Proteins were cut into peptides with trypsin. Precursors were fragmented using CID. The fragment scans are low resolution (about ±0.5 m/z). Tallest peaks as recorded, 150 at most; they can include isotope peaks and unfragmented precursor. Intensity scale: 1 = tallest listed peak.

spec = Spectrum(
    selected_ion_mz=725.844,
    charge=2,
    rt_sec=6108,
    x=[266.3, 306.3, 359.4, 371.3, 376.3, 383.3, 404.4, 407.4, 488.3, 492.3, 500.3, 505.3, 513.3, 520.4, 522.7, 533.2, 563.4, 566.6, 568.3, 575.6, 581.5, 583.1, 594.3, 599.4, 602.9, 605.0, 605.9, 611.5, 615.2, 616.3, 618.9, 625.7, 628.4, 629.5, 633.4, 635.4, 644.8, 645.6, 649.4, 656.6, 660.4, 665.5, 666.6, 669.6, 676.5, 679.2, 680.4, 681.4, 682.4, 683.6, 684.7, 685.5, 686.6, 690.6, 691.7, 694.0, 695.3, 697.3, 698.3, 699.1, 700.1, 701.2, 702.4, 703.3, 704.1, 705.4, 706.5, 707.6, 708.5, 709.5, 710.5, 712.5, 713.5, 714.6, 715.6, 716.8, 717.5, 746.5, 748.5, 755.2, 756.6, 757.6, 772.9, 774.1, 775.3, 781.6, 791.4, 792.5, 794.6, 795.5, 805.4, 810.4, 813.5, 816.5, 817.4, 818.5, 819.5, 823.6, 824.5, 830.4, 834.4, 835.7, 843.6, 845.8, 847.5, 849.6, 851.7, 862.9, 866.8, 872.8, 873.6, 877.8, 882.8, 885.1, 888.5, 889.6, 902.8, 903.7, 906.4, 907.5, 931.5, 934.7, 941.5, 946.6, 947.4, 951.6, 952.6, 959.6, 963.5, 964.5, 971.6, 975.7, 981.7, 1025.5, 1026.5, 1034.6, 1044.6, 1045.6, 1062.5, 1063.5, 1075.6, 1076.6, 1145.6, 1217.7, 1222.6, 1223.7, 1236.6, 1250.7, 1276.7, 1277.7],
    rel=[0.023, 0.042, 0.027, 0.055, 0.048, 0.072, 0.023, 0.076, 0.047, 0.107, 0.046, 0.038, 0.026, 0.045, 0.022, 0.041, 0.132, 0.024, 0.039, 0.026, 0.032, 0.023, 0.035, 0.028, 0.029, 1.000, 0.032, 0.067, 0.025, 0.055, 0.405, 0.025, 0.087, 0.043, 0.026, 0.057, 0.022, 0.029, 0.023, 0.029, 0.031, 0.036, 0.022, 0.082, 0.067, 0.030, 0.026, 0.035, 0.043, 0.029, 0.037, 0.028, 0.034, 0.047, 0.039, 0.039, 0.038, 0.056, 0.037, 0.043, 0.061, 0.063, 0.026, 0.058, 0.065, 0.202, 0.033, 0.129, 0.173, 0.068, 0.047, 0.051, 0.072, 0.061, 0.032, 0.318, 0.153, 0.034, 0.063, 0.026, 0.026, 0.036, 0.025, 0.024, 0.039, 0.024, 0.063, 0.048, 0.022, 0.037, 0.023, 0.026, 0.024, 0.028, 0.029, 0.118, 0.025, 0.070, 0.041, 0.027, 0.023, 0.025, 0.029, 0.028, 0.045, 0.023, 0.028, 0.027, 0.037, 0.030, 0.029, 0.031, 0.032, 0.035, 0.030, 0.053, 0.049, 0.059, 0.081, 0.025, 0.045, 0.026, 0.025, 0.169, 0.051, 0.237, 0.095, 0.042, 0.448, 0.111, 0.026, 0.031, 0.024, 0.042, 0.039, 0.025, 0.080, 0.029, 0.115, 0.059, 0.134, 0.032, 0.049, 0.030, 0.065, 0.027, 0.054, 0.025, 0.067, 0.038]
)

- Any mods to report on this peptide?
  Yes, this peptide has propionamide on C3.

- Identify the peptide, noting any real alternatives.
  1) ITC[Propionamide]VGDDIAWMR | 90%

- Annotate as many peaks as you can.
  306.3 y2; 371.3 b3-H2O; 488.3 b4; 492.3 y3; 563.4 y4; 618.9 y10^2; 669.6 y11^2; 676.5 y5; 716.8 prec-H2O^2; 775.3 b7; 791.4 y6; 906.4 y7; 907.5 y7+i; 959.6 b9; 963.5 y8; 964.5 y8+i; 1062.5 y9; 1063.5 y9+i; 1145.6 b10; 1236.6 y10

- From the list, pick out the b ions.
  b4, b7, b9 and b10.

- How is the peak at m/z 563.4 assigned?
  mz=563.4; ion=y4; description=the last 4 residues (AWMR), charge 1+